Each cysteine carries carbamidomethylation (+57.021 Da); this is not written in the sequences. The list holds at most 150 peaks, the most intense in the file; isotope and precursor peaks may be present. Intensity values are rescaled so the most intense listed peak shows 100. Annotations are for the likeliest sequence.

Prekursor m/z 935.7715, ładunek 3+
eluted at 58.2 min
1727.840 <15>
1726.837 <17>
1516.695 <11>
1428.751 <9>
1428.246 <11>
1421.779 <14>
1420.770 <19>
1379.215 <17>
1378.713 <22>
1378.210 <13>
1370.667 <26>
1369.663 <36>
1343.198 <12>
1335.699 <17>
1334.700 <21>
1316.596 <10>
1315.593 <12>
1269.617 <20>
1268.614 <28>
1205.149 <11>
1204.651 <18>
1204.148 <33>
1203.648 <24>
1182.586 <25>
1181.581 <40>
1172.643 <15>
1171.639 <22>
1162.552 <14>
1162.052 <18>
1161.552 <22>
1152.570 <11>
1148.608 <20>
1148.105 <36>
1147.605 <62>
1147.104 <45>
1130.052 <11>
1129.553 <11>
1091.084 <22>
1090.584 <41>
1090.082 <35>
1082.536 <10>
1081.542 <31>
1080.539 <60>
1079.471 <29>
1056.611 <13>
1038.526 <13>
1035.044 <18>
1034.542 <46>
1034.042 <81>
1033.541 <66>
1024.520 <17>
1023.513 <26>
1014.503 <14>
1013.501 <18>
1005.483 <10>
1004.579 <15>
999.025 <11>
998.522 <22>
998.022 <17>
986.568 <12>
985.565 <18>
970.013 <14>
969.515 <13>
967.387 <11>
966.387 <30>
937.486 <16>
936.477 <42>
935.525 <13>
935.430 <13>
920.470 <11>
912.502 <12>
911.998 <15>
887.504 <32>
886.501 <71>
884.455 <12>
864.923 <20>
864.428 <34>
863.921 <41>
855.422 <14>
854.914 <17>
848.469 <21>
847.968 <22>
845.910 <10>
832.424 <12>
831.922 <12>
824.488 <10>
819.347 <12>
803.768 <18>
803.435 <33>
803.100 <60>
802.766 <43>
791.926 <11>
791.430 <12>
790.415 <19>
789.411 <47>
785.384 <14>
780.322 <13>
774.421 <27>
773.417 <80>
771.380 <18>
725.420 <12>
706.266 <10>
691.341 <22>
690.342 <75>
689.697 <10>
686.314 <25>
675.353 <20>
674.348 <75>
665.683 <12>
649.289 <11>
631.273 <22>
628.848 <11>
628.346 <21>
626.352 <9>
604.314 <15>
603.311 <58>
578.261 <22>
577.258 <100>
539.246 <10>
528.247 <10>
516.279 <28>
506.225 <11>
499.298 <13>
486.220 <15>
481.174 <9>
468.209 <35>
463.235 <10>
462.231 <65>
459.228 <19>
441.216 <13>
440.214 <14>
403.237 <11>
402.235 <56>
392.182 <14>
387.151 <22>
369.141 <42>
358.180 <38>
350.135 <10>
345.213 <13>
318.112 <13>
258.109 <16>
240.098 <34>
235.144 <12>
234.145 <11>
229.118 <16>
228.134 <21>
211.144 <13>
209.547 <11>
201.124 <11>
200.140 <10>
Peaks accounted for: {"462.231": "y4", "577.258": "y5", "690.342": "y6", "789.411": "y7", "1023.513": "y9", "1080.539": "y10", "1181.581": "y11", "1268.614": "y12", "1369.663": "y13", "1516.695": "y14", "1726.837": "y16", "863.921": "y16++", "920.470": "y17++", "1013.501": "y19++", "258.109": "b2", "387.151": "b3", "486.220": "b4", "649.289": "b5", "780.322": "b6", "966.387": "b8", "1079.471": "b9", "831.922": "y16-CH4SO++", "854.914": "y16-H2O++", "240.098": "b2-H2O", "369.141": "b3-H2O", "468.209": "b4-H2O", "631.273": "b5-H2O", "318.112": "int(MGE)", "358.180": "int(PLM[Oxidation])", "392.182": "int(EVY)", "459.228": "int(PLM[Oxidation]T)", "481.174": "int(YMGE)", "463.235": "y4 13C", "578.261": "y5 13C", "691.341": "y6 13C", "790.415": "y7 13C", "832.424": "y16-CH4SO++ 13C", "855.422": "y16-H2O++ 13C", "864.428": "y16++ 13C", "864.923": "y16++ 13C2", "967.387": "b8 13C", "1024.520": "y9 13C", "1081.542": "y10 13C", "1082.536": "y10 13C2", "1182.586": "y11 13C", "1269.617": "y12 13C", "1370.667": "y13 13C", "1727.840": "y16 13C"}
Suggested sequence: EQEVYMGEIPLM[Oxidation]TSTGSFVIN[Deamidated]GTER
Estimated probability: 99%
Lower-ranked matches: nothing close
Precursor mass error: +1.5 ppm
Matched intensity: 36%
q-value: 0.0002
Protein match: DNA-directed RNA polymerase subunit beta (rpoB, Q0K606)
Protein positions: 122-146
Protein's organism: Cupriavidus necator
Measured neutral mass: 2804.293 Da
Stretches of unproven order: E1-Q2, G7-E8, P10-L11, S17-F18, G22-R25

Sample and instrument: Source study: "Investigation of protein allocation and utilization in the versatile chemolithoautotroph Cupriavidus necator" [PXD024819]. The sample was sourced from Cupriavidus necator H16. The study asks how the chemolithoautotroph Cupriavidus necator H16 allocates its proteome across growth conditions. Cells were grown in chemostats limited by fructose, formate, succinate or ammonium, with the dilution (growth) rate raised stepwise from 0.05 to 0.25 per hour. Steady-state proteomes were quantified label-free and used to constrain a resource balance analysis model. Recorded for this sample: strain: H16 (DSM 428); genome: GCA_000009285.2; material: whole cells; setting: chemostat steady state; medium: minimal medium, ammonium limitation (fructose carbon source); dilution rate: 0.25 per hour. Proteolysis was carried out with trypsin. Acquisition: HCD on Q Exactive HF.